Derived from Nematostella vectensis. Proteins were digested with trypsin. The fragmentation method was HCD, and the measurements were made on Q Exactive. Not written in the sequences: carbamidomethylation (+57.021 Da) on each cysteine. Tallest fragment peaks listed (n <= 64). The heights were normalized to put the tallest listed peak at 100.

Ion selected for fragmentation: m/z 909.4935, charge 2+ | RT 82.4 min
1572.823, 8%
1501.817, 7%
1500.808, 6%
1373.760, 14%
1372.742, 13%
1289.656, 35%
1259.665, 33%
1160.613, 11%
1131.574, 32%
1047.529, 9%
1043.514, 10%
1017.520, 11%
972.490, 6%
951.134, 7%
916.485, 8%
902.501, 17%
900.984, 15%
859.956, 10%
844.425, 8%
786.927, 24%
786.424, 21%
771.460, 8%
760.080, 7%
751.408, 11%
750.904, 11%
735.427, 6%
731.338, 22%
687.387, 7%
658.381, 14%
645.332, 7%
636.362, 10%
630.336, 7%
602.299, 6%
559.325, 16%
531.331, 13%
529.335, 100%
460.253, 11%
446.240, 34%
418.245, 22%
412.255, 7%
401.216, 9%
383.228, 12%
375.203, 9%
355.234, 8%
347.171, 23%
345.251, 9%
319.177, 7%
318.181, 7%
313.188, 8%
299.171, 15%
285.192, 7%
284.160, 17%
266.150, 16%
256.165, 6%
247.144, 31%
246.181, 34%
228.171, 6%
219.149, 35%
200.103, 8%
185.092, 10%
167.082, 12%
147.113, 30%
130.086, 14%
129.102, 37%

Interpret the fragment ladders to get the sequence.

The precursor sits at m/z 909.4935 with charge 2+, so the neutral mass is 1816.972 Da.

y series, read from the C-terminus, beginning at water plus a proton (19.018):
y1 147.113: +128.095 = K
y2 246.181: +99.068 = V
y3 345.251: +99.070 = V
y5 529.335: +184.084 = a gap that could be P + S
y6 658.381: +129.046 = E
y7 771.460: +113.079 = L/I
y8 902.501: +131.041 = M
y9 1017.520: +115.019 = D
y10 1131.574: +114.054 = N
y11 1259.665: +128.091 = K
y12 1372.742: +113.077 = L/I
y(n) 1500.808: +128.066 = a gap that could be Q, or A + G
Remainder from the last y ion to MH+: 317.17 = an open gap

b ladder as read from the N-terminus, with a proton (1.007) as the base:
b2 247.144: +246.137 = a gap that could be F + V
b3 318.181: +71.037 = A
b4 375.203: +57.022 = G
b5 446.240: +71.037 = A
b6 559.325: +113.085 = L/I
b(n) 916.485: +357.160 = an open gap
b(n) 1047.529: +131.044 = M
b(n) 1160.613: +113.084 = L/I
b(n) 1289.656: +129.043 = E
b(n) 1572.823: +283.167 = an open gap
The gap from the last b ion to the whole peptide (MH+, less water) is 227.15, which corresponds to a gap that could be A + R, or K + V, or L/I + N, or Q + V

What the steps support is [gap 246.137]AGALKNDMLE[gap 184.084]VVK; they leave the rest open. Mass does not tell L from I, so L stands for either.

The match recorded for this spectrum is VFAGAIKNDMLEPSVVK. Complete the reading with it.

VF accounts for the 246.137 gap (calc. 246.137).
PS accounts for the 184.084 gap (calc. 184.085).
Calculated mass 1816.976 Da; observed 1816.972 Da.

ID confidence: 99%
Annotated peaks: 129.102 y1-H2O+, 130.086 y1-NH3+, 147.113 y1+, 167.082 PS-H2O internal, 185.092 PS internal, 200.103 AGA internal, 219.149 a2+, 228.171 y2-H2O+, 246.181 y2+, 247.144 b2+, 266.150 PSV-H2O internal, 284.160 PSV internal, 313.188 AGAI internal, 318.181 b3+, 345.251 y3+, 347.171 FAGA internal, 375.203 b4+, 383.228 PSVV internal, 418.245 a5+, 446.240 b5+, 529.335 y5+, 531.331 a6+, 559.325 b6+, 630.336 y11++, 645.332 b12++, 658.381 y6+, 750.904 y14++, 751.408 y14++ 13C, 771.460 y7+, 786.424 y15++, 786.927 y15++ 13C, 859.956 y16++, 900.984 prec-NH3++, 902.501 y8+, 916.485 b9+, 1017.520 y9+, 1047.529 b10+, 1131.574 y10+, 1160.613 b11+, 1259.665 y11+, 1289.656 b12+, 1372.742 y12+, 1500.808 y14+, 1501.817 y14+ 13C, 1572.823 b15+